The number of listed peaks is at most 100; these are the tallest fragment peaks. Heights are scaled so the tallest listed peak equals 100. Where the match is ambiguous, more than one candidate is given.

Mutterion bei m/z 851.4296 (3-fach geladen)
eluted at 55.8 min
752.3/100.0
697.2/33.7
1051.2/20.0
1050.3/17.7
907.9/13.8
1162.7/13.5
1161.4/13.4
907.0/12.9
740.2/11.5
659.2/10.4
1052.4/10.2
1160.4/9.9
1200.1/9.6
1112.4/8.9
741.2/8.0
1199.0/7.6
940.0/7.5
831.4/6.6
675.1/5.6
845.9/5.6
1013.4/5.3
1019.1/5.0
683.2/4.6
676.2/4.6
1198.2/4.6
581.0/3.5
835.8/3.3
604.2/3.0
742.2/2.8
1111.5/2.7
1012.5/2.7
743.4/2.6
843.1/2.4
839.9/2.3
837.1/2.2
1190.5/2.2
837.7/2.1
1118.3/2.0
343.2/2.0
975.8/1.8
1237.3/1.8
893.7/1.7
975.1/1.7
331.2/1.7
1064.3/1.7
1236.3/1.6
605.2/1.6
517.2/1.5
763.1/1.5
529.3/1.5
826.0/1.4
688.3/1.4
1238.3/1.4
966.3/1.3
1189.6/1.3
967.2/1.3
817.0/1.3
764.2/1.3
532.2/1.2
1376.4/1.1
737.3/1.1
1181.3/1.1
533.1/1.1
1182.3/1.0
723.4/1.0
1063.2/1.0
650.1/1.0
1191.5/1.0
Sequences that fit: {"(+229.16)-TWSAPYDGERPPPEPNPLGSR": "firm"}
Mods: a TMT 6/10/11-plex tag on the N-terminus
Chemical formula: C111[13C]4H171N30[15N]O35
Calculated mass: 2551.2658 Da
Error: +0.4 ppm
Explained intensity: 51%
Backbone bonds with an ion: 8 of 20
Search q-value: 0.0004
Source protein: FHF complex subunit HOOK-interacting protein 1B (Fhip1b, Q3U2I3)
Position in protein: 571-591
Protein's organism: Mus musculus
Precursor neutral mass: 2551.267 Da
Order not shown by the fragments: W2-S3, P5-D7, G8-E9, P11-E14, P15-N16, P17-R21
Assigned peaks:
740.2 → y7
1160.4 → y11
581.0 → y11^2
659.2 → y12^2
752.3 → y14^2
1111.5 → y20^2
604.2 → b3
675.1 → b4
1050.3 → b7
697.2 → b10^2
907.0 → b14^2
1012.5 → b16^2
605.2 → b3 13C

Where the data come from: Sample organism: Mus musculus. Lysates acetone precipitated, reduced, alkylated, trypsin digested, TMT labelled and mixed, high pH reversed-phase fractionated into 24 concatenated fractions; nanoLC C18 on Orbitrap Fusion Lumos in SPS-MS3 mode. Digest: trypsin. The experiment used CID for fragmentation. Fragments were measured at unit resolution, so match them within 0.5 m/z.